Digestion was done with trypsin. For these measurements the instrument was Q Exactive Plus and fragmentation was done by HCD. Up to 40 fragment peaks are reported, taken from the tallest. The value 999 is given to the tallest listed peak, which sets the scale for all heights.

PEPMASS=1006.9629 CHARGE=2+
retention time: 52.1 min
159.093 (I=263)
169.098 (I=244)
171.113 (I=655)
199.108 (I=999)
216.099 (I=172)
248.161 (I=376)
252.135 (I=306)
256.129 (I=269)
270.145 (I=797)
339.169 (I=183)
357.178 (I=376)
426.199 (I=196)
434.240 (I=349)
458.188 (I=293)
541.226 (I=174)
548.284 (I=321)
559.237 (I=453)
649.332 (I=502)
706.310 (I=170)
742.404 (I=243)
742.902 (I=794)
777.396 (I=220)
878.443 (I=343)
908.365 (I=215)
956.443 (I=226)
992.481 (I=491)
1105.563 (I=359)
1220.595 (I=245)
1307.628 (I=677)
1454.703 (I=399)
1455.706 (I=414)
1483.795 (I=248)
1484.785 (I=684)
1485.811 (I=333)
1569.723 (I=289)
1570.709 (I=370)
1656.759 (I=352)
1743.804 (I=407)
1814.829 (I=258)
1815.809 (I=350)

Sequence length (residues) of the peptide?
18 residues in total.

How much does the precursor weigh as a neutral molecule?
That works out to 2011.911 Da: (m/z − 1.00728) × 2.

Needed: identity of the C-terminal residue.
K = lysine.

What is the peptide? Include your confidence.
1. TPASSDFSDLNTQTNWTK	secure, 99%

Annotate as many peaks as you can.
199.108 = b2+; 270.145 = b3+; 1307.628 = y11+; 171.113 = a2+; 649.332 = y5+; 992.481 = y8+; 559.237 = b6+; 1455.706 = y12+ M+1; 1743.804 = y15+; 1454.703 = y12+; 357.178 = b4+; 248.161 = y2+; 1105.563 = y9+; 1656.759 = y14+; 434.240 = y3+; 878.443 = y7+; 548.284 = y4+; 252.135 = b3-H2O+; 458.188 = internal PASSD; 1569.723 = y13+; 256.129 = internal PAS; 159.093 = imm(W); 1814.829 = y16+; 1220.595 = y10+; 169.098 = internal PA; 956.443 = y17++; 777.396 = y6+; 908.365 = b9+; 426.199 = b5-H2O+; 339.169 = b4-H2O+; 541.226 = b6-H2O+; 216.099 = internal NT; 706.310 = b7+

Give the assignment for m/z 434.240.
mz=434.240; ion=y3+; description=the last 3 residues (WTK), charge 1+